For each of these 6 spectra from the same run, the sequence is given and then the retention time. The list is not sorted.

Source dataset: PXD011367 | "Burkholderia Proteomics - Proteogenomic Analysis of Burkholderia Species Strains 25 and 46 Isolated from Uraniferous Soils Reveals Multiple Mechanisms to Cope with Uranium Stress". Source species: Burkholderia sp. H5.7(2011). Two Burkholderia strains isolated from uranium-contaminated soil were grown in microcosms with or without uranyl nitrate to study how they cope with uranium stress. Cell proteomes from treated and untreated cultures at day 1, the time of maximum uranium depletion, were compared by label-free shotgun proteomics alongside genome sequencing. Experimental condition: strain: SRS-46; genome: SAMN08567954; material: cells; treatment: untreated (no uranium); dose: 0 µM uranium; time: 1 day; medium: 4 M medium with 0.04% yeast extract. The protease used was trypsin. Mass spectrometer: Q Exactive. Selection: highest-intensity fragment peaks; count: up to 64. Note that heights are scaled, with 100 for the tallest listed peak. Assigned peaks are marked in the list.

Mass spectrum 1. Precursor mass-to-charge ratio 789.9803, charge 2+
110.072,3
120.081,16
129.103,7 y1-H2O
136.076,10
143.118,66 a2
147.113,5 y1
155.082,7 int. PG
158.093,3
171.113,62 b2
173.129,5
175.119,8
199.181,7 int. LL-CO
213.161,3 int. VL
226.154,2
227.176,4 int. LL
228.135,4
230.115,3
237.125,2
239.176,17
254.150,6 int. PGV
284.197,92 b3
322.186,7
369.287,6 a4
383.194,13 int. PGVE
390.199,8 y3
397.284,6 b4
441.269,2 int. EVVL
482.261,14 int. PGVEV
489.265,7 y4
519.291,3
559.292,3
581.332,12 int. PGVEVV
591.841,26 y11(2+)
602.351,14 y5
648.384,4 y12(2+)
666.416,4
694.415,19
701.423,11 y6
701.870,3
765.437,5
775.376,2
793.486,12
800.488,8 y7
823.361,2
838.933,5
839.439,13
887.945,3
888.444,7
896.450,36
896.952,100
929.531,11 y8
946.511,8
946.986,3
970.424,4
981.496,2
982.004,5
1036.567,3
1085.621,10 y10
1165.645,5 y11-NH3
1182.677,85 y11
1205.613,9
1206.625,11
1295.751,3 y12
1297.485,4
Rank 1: AVLLPGVEVVLVNEK
Confidence: confident
Retention time: 50.2 min

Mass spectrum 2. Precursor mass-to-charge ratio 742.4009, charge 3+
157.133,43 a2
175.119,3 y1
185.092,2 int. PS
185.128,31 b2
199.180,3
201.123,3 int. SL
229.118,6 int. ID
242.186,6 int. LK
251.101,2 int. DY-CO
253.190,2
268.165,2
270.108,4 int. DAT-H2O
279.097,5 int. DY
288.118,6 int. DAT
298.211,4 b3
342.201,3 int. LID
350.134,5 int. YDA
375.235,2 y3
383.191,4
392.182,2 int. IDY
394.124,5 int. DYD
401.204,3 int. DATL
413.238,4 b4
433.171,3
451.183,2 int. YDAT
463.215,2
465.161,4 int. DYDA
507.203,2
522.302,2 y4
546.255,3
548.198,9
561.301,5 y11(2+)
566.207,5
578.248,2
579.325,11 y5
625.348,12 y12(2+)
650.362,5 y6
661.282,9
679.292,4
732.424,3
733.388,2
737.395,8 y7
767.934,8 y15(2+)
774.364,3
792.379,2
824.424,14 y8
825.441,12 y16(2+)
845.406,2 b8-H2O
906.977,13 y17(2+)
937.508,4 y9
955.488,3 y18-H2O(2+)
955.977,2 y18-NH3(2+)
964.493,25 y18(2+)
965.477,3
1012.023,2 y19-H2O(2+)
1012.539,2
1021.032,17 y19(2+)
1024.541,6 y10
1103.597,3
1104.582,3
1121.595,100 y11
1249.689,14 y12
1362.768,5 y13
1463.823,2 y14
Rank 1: ALIDYDATLKPSLSSAGFVTR
Confidence: confident
Retention time: 47.1 min

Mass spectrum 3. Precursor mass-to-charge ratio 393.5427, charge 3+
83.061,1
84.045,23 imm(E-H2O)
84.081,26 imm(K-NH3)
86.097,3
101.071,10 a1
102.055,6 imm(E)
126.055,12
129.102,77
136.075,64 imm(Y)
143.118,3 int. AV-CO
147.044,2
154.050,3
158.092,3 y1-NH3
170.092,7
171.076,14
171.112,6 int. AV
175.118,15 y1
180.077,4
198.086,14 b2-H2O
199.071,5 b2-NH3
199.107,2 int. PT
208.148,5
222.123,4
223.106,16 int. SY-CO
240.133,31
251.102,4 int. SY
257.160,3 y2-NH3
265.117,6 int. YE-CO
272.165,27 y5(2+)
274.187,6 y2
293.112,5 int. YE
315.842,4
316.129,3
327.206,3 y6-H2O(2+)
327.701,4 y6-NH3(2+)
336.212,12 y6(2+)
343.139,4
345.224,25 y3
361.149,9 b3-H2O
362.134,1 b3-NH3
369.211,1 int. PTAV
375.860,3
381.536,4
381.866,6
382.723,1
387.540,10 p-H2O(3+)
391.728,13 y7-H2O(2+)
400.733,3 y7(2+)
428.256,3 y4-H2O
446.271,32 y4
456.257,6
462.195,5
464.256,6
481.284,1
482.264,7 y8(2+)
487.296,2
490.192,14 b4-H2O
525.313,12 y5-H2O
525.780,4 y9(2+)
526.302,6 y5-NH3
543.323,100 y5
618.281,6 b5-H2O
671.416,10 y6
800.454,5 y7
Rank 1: QSYEKPTAVR
Confidence: confident
Retention time: 21.0 min

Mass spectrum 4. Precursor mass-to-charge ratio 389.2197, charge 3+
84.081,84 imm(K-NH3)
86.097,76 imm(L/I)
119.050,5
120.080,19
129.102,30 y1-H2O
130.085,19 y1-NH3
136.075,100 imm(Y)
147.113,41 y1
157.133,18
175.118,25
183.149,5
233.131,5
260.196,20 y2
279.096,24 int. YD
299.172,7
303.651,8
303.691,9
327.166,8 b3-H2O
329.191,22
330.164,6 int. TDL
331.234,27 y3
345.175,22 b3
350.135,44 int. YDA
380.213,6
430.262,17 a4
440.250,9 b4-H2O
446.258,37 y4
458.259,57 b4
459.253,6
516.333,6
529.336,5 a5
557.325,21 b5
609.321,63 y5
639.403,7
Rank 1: KTDLVYDAIK
Confidence: confident
Retention time: 31.9 min

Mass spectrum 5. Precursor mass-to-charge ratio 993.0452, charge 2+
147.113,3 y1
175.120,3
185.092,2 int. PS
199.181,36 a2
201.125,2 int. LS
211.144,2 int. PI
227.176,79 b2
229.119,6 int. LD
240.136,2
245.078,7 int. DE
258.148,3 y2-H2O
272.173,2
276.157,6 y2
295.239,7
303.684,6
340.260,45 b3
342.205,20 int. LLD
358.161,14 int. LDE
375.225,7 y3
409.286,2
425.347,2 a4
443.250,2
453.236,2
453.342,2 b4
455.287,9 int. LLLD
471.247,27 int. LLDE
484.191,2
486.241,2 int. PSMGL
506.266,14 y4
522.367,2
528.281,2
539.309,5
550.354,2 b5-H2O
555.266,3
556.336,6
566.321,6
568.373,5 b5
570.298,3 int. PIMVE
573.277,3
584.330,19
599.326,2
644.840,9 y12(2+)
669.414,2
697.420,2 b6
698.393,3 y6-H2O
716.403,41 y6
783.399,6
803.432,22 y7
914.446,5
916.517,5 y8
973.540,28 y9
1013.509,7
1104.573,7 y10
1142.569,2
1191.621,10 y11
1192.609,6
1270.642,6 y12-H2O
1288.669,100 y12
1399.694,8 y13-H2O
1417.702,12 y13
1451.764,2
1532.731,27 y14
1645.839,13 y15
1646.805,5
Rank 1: LLLLDEPSMGLSPIMVEK
Confidence: confident
Retention time: 53.5 min

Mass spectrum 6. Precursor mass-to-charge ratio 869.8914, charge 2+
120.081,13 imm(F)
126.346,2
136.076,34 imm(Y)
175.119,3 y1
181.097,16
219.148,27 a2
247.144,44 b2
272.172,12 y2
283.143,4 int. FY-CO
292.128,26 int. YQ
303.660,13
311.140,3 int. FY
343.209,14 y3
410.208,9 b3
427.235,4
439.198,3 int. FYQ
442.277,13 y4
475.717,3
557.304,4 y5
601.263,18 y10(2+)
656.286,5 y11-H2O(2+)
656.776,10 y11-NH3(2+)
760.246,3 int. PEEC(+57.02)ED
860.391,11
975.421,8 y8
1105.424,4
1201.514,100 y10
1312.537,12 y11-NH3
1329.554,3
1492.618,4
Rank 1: VFYQPEEC(+57.02)EDVAPR
Confidence: confident
Retention time: 35.6 min